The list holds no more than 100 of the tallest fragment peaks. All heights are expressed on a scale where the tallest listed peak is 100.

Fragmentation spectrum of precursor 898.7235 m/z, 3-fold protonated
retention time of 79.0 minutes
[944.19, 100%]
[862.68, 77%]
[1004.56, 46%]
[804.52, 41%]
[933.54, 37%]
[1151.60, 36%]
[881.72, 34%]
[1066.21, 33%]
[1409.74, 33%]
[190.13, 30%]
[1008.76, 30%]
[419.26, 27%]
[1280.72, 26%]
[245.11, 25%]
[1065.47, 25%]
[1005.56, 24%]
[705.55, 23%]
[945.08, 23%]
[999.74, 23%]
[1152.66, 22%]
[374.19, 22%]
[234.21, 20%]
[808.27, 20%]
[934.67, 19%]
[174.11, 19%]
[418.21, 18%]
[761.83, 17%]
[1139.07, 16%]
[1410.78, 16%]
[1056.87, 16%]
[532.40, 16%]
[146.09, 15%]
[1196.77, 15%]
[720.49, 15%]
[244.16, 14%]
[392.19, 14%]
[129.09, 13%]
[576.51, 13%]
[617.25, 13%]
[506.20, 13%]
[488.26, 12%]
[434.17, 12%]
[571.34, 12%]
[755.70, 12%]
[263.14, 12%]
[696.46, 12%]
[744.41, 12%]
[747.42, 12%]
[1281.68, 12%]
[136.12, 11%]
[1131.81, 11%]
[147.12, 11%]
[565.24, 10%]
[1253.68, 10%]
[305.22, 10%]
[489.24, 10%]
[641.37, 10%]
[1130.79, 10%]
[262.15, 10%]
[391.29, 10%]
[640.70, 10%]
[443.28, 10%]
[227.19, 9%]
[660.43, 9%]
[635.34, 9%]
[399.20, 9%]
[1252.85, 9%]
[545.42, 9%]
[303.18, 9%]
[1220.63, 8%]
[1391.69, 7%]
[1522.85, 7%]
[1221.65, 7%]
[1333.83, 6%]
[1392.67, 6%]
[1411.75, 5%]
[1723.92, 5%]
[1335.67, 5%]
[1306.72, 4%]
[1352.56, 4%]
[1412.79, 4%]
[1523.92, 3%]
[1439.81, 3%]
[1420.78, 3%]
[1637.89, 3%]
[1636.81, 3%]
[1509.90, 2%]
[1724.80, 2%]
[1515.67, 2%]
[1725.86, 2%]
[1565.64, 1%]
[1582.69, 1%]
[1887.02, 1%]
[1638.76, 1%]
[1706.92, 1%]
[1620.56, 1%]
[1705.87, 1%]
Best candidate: [+42.0106]-MEDM[+15.9949]NEYSNIEEFAEGSKINASK - 95%
Calculated monoisotopic mass: 2693.1473 Da
Precursor mass error: +0.5 ppm
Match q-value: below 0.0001
Protein: Heterogeneous nuclear ribonucleoprotein D-like (HNRNPDL, O14979)
Neutral mass: 2693.149 Da
Order taken from the database: none
What each peak is:
y1-H2O 129.09
imm Y 136.12
a1 146.09
y1 147.12
b1 174.11
y2 234.21
b2 303.18
y3 305.22
y7^2 374.19
b3 418.21
y4 419.26
y5 532.40
b4 565.24
y11^2 576.51
y12^2 640.70
y6 660.43
y13-H2O^2 696.46
y13^2 705.55
y7 747.42
y14^2 761.83
y8 804.52
b6 808.27
y16^2 862.68
b14^2 881.72
y9 933.54
y9 isotope 934.67
y17^2 944.19
y18-H2O^2 999.74
y10 1004.56
y10 isotope 1005.56
y18^2 1008.76
y19^2 1065.47
y11 1151.60
y11 isotope 1152.66
y21^2 1196.77
y12 1280.72
y12 isotope 1281.68
y13-H2O 1391.69
y13 1409.74
y13 isotope 1410.78
y14 1522.85
y14 isotope 1523.92
y15 1636.81
y15 isotope 1637.89
y16 1723.92
y16 isotope 1724.80
y17 1887.02

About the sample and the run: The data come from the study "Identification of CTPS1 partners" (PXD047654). Organism: Homo sapiens. Sample conditions: strain: HEK293T; material: cells; extract: GFP-Trap immunoprecipitate, on-bead tryptic digest. The protease here was trypsin. Spectra were recorded on Orbitrap Fusion using HCD fragmentation. MS2 resolution: low (0.5 m/z tolerance).